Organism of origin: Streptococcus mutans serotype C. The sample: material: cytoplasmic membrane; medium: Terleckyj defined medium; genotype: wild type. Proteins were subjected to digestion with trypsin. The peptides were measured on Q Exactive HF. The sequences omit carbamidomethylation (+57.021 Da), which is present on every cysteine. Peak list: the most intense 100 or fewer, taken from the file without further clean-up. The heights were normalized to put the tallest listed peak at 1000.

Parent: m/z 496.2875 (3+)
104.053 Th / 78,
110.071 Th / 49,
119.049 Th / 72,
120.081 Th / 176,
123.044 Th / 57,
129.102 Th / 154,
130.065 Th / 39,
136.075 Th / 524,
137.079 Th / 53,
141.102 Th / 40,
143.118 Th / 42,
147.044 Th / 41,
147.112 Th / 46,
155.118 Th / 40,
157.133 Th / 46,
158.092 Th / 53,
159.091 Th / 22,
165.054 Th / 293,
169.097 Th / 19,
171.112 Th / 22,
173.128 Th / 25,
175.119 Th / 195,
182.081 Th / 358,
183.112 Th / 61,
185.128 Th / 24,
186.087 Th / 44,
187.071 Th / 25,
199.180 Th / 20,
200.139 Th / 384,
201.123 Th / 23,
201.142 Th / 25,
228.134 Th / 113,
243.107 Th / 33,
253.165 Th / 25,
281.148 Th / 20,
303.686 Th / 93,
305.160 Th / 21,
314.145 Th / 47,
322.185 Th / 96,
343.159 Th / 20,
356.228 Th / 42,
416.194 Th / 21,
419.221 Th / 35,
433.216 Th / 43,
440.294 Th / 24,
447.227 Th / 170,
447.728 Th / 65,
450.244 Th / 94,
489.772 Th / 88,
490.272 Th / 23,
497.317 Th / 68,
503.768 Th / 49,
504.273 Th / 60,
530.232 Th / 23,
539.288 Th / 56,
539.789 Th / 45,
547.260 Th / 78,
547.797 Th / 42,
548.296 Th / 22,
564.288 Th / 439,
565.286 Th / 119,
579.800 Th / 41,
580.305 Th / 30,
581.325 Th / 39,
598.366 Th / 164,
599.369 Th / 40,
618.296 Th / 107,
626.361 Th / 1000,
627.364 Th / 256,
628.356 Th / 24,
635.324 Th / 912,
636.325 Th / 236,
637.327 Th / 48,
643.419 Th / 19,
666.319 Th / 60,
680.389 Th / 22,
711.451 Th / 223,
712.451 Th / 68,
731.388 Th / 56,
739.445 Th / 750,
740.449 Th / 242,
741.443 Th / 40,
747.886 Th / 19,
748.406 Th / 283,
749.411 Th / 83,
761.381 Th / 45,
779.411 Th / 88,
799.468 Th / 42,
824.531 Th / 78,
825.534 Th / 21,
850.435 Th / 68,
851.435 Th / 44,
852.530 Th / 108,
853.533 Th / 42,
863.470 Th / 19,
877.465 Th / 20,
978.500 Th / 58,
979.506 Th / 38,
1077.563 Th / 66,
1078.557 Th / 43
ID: IRAVGELLANQFR
Confidence: 99%
Mods: none
Formula: C66H111N21O18
Theoretical neutral mass: 1485.8416 Da
Precursor error: -0.6 ppm
Intensity explained: 61%
Cleavages seen: 8 of 12
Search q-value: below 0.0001
Precursor neutral mass: 1485.841 Da
Order not fixed by the main ion series: I1-V4, G5-E6
Matched peaks:
y1 +R 175.12
y2 +F 322.19
y3 +Q 450.24
y4 +N 564.29
y5 +A 635.32
y6 +L 748.41
b4 440.29
b6 +GE 626.36
b7 +L 739.45
b8 +L 852.53
y1-17 158.09
y2-17 305.16
y3-17 433.22
y4-17 547.26
y5-17 618.30
y6-17 731.39
b2-17 253.17
a6 598.37
a7 711.45
a8 824.53
int. AV-28 143.12
int. LA-28 157.13
int. AV 171.11
int. LA 185.13
int. AN 186.09
int. GE 187.07
int. AVG 228.13
int. NQ 243.11
int. ANQ 314.15
immonium F 120.08
y4 M+1 565.29
a6 M+1 599.37
b6 M+1 627.36
y5 M+1 636.33
y5 M+2 637.33
a7 M+1 712.45
b7 M+1 740.45
y6 M+1 749.41
a8 M+1 825.53
b8 M+1 853.53